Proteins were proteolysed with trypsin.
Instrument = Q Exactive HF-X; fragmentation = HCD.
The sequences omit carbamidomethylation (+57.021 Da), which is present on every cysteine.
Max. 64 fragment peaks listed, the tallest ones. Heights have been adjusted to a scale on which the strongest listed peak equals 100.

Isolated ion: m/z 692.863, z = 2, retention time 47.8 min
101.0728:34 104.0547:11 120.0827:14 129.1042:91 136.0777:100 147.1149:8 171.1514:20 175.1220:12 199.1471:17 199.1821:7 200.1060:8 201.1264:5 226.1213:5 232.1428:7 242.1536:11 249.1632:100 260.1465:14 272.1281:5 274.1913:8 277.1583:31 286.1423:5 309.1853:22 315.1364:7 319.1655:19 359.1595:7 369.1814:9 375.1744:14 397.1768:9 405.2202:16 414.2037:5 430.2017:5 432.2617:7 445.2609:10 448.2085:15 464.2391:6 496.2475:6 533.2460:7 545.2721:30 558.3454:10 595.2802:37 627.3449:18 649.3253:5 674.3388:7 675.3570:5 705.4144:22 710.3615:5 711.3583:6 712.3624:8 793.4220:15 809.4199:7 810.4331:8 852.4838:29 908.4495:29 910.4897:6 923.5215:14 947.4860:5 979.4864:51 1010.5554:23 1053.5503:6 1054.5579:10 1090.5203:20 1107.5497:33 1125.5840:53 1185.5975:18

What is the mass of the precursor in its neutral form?
1383.711 Da, i.e. (m/z − 1.00728) × 2.

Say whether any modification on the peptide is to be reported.
No modifications to list.

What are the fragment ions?
Imm-M at 104.0547 | Imm-F at 120.0827 | y1 at 175.1220 | y2 at 232.1428 | b2 at 260.1465 | b3 at 375.1744 | y4 at 445.2609 | b5 at 533.2460 | y5 at 558.3454 | y11²⁺ at 627.3449 | y6 at 705.4144 | y7 at 852.4838 | y8 at 923.5215 | y9 at 1010.5554 | y10 at 1125.5840

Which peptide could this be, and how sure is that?
* MKDSAFFINVGR: 0.99

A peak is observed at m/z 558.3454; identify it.
At m/z 558.3454: y5, corresponding to the last 5 residues (INVGR), charge 1+.

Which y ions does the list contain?
y1, y2, y4, y5, y6, y7, y8, y9, y10 and y11.

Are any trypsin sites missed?
Uncut after K2; total 1.

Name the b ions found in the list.
b2, b3 and b5.